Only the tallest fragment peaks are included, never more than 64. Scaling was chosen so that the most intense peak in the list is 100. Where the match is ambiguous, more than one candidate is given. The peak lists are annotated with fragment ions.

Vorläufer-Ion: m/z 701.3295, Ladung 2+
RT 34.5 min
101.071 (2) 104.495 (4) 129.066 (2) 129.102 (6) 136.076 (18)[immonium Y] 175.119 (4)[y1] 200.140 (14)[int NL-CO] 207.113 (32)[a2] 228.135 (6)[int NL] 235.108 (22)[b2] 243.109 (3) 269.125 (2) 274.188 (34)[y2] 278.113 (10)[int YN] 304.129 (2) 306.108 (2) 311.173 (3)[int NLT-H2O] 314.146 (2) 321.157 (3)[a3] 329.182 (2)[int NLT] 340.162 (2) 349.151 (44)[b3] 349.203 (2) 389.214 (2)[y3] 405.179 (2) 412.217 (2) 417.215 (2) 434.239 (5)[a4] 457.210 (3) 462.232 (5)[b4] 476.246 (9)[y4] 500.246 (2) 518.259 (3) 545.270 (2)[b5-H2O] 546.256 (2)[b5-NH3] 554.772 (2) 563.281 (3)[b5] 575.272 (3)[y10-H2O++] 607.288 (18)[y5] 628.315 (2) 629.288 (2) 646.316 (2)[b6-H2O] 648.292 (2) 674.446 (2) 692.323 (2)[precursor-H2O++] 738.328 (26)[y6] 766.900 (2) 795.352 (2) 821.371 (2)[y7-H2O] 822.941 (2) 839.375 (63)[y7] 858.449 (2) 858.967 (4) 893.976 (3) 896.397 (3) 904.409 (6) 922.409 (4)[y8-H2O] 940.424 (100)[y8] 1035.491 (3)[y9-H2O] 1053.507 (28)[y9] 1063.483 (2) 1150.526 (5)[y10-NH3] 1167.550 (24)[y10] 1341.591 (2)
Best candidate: AYNLTTMMSDVR, very strong, 99%
Molecular formula: C58H96N16O20S2 | Theoretical neutral mass: 1400.6428 Da | Precursor error: +1.2 ppm | Bond coverage: 10 of 11

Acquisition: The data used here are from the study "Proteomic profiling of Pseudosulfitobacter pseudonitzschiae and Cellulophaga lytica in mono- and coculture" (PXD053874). The study covers Cellulophaga lytica and Pseudosulfitobacter pseudonitzschiae. Sample details: material: cells from agar colonies; medium: RMAR agar (1.2% agar). Digestion protease: trypsin. Spectra from Orbitrap Exploris 480, fragmentation method HCD.